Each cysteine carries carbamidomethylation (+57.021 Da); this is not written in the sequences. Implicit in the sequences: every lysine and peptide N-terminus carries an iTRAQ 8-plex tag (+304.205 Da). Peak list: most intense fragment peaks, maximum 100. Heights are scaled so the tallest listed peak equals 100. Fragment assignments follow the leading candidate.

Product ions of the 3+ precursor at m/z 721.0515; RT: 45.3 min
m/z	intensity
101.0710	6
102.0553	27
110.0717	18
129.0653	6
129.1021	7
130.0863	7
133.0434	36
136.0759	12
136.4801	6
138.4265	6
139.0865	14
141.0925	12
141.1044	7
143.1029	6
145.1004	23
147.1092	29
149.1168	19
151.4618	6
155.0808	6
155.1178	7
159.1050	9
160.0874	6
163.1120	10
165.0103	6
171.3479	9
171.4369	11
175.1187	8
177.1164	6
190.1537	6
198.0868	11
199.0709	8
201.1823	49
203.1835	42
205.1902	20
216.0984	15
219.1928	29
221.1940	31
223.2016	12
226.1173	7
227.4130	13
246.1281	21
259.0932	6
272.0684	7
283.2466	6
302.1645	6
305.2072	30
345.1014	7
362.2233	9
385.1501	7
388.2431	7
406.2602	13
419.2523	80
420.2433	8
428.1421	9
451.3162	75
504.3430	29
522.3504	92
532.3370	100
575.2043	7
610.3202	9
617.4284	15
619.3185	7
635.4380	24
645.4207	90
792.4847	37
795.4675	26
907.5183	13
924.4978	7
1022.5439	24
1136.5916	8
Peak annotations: 102.0553 is imm(E), 133.0434 is imm(C(cam)), 198.0868 is int. NT-H2O, 216.0984 is int. NT, 345.1014 is int. N(deam)DN, 419.2523 is b1, 451.3162 is y1, 504.3430 is a2, 522.3504 is y2, 532.3370 is b2, 617.4284 is a3, 635.4380 is y3, 645.4207 is b3, 792.4847 is b4, 795.4675 is y4, 907.5183 is b5, 924.4978 is y5, 1022.5439 is b6, 1136.5916 is b7
Best hit: NLLFN(deam)DNTECLAK
Match probability: 0.99
Modified residues: deamidation on N5; Calculated mass: 2160.1346 Da; Error: -0.9 ppm; Matched intensity: 53%; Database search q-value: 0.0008; Observed mass: 2160.133 Da; Residues whose order the peaks leave open: none

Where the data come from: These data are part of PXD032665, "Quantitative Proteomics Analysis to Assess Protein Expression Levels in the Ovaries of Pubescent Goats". The origin of the sample is Capra hircus. Recorded for this sample: strain: Anhui white goat; material: ovary; itraq mix: prepubertal and pubertal ovaries. The peptides result from digestion with trypsin. Spectra were acquired on Q Exactive HF.